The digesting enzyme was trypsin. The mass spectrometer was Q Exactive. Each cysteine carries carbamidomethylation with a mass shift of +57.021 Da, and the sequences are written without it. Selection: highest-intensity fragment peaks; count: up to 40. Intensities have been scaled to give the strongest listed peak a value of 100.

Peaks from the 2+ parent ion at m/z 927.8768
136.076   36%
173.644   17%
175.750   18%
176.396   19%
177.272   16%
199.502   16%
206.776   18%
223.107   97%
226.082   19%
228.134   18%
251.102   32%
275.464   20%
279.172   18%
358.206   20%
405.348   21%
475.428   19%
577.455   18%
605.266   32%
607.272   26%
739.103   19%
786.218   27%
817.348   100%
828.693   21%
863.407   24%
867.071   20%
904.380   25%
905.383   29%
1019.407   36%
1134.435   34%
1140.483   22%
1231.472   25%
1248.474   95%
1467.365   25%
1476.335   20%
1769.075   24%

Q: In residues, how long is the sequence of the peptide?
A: Peptide length = 17 residues.

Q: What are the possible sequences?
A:
- SYENLNDDSPDCSGGPK [almost certain, 99%]

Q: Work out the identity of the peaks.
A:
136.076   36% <Imm-Y>
173.644   17% <unassigned>
175.750   18% <unassigned>
176.396   19% <unassigned>
177.272   16% <unassigned>
199.502   16% <unassigned>
206.776   18% <unassigned>
223.107   97% <a2>
226.082   19% <unassigned>
228.134   18% <internal-NL>
251.102   32% <b2>
275.464   20% <unassigned>
279.172   18% <unassigned>
358.206   20% <y4>
405.348   21% <unassigned>
475.428   19% <unassigned>
577.455   18% <unassigned>
605.266   32% <y6>
607.272   26% <b5>
739.103   19% <unassigned>
786.218   27% <unassigned>
817.348   100% <y8>
828.693   21% <unassigned>
863.407   24% <unassigned>
867.071   20% <unassigned>
904.380   25% <y9>
905.383   29% <unassigned>
1019.407   36% <y10>
1134.435   34% <y11>
1140.483   22% <unassigned>
1231.472   25% <unassigned>
1248.474   95% <y12>
1467.365   25% <unassigned>
1476.335   20% <unassigned>
1769.075   24% <unassigned>

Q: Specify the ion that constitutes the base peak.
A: m/z 817.348 is labelled y8, which refers to the last 8 residues (PDCSGGPK), charge 1+.